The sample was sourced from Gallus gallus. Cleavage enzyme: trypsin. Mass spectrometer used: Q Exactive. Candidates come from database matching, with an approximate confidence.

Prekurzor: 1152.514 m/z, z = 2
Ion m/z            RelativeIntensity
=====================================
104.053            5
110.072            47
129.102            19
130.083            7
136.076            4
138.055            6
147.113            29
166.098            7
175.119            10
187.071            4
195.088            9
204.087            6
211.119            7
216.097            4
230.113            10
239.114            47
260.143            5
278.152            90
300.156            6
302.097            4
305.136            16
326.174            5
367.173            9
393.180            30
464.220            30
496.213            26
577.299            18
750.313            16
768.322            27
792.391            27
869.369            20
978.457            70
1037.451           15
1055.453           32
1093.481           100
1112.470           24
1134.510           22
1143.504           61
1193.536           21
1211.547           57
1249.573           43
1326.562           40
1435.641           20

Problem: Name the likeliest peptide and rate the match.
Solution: HTQEGSQTWGVN[+0.9840]GESGALADMK (99%)

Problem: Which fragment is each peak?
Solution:
  104.05 immonium M
  110.07 immonium H
  129.10 y1-H2O+
  147.11 y1+
  187.07 int EG
  211.12 a2+
  216.10 int SQ
  230.11 int TQ
  239.11 b2+
  260.14 y2-H2O+
  278.15 y2+
  300.16 int LAD
  302.10 int N[+0.9840]GE
  367.17 b3+
  393.18 y3+
  464.22 y4+
  496.21 b4+
  577.30 y5+
  750.31 b7-H2O+
  768.32 b7+
  792.39 y8+
  869.37 b8+
  978.46 y10+
  1037.45 b9-H2O+
  1055.45 b9+
  1093.48 y11+
  1112.47 b10+
  1143.50 parent-H2O++
  1193.54 b11-H2O+
  1211.55 b11+
  1249.57 y13+
  1326.56 b12+
  1435.64 y14+